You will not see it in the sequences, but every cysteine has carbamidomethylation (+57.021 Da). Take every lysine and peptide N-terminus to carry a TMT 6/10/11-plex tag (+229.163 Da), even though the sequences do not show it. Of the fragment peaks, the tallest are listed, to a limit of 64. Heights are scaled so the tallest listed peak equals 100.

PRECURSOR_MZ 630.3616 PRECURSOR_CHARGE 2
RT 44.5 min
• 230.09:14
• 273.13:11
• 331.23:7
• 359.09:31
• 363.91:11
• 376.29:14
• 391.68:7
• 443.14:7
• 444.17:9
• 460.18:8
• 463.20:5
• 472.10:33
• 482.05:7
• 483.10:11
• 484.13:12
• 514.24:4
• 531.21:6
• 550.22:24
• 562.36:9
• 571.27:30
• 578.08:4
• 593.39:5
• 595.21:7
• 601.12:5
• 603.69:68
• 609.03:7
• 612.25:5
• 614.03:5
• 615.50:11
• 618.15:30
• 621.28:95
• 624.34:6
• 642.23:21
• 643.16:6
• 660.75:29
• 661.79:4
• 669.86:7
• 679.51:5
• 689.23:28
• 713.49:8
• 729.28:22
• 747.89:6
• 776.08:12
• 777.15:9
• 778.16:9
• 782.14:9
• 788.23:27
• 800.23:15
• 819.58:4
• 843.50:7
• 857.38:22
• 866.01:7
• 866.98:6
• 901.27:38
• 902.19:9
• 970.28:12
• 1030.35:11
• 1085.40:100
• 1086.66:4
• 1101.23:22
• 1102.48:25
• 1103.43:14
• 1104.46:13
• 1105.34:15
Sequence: ELVASAGLDR - 99%
Mods: only the fixed ones
Calculated mass: 1258.7084 Da
Error: +0.2 ppm
Explained intensity: 54%
From protein: WD repeat-containing protein 48 (Wdr48, Q8BH57)
Residues: 130-139
Taxon: Mus musculus
Explained peaks:
b1 359.09
y4-NH3 443.14
a2 444.17
y4 460.18
b2 472.10
y5 531.21
b3 571.27
y6-NH3 601.12
y6 618.15
precursor-H2O++ 621.28
b4-H2O 624.34
b4 642.23
b4 iso1 643.16
y7 689.23
b5 729.28
y8 788.23
b6 800.23
b7 857.38
y9 901.27
y9 iso1 902.19
b8 970.28
b9 1085.40

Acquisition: Organism of origin: Mus musculus. The proteins underwent trypsin digestion. The data were collected using CID fragmentation. Fragment tolerance: 0.5 m/z.